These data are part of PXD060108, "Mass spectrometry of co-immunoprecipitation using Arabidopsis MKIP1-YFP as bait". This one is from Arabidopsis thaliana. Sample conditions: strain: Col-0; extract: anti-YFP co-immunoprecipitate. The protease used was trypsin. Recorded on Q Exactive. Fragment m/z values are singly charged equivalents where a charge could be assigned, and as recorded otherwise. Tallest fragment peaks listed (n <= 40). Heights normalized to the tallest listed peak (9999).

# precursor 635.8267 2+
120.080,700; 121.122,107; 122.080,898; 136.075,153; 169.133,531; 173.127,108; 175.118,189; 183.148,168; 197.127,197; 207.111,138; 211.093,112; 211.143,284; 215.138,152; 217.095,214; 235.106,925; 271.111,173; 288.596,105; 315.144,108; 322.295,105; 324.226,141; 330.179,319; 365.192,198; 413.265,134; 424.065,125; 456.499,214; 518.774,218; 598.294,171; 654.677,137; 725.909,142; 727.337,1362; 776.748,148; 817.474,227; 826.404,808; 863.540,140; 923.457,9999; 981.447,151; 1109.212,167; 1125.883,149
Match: FSIPVEEFFR
Estimated confidence: secure
Elemental formula: C62H87N13O16
Calculated monoisotopic mass: 1269.6394 Da
Precursor error: -0.4 ppm
Explained intensity: 80%
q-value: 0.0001
Observed mass: 1269.639 Da
Interpreted peaks:
175.118 y1
598.294 y4
727.337 y5
826.404 y6
923.457 y7
518.774 y8^2
235.106 b2
217.095 b2-H2O
330.179 b3-H2O
207.111 a2
169.133 internal PV-CO
183.148 internal IP-CO
197.127 internal PV
211.143 internal IP
120.080 imm(F)